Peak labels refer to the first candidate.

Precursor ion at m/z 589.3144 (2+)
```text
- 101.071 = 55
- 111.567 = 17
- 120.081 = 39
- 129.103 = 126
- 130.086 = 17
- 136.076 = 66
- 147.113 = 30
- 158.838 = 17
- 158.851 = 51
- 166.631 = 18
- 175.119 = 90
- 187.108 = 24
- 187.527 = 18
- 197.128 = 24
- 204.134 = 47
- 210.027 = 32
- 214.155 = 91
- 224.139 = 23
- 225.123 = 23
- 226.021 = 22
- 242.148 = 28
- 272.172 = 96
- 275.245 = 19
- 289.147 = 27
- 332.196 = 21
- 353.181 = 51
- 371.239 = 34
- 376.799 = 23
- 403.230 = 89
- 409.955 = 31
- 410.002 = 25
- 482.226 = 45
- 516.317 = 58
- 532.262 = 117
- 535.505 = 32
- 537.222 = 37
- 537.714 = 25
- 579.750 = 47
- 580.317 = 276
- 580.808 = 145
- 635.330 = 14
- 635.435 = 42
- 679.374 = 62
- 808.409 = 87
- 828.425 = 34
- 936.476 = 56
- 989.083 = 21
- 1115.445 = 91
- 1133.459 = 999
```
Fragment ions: 147.113 y1, 204.134 y2, 332.196 y3, 403.230 y4, 516.317 y5, 679.374 y6, 808.409 y7, 936.476 y8, 242.148 b2, 129.103 y1-18, 130.086 y1-17, 187.108 y2-17, 224.139 b2-18, 225.123 b2-17, 353.181 b3-17, 482.226 b4-17, 828.425 b7-18, 101.071 a1, 214.155 a2, 580.317 precursor-18(2+), 580.808 precursor-17(2+), 136.076 Imm-Y
Proposed sequence: QLQEYLAQGK [0.99]
Molecular formula: C52H84N14O17 | Calculated monoisotopic mass: 1176.6139 Da | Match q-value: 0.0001 | Source protein: Vesicle transport protein SFT2C (SFT2D3, Q587I9)

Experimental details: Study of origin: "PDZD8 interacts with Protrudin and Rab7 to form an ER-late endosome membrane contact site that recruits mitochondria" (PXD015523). The biological material was derived from Homo sapiens. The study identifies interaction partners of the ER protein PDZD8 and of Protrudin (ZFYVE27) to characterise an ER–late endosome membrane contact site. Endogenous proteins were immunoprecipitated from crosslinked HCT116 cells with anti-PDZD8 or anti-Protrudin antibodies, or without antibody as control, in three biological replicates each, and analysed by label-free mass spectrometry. Sample conditions: strain: HCT116; material: cells; treatment: DSP crosslinking; extract: immunoprecipitation, on-bead tryptic digest. Digestion protease: trypsin. The instrument used was Q Exactive Plus. Fragment m/z values are singly charged equivalents where a charge could be assigned, and as recorded otherwise.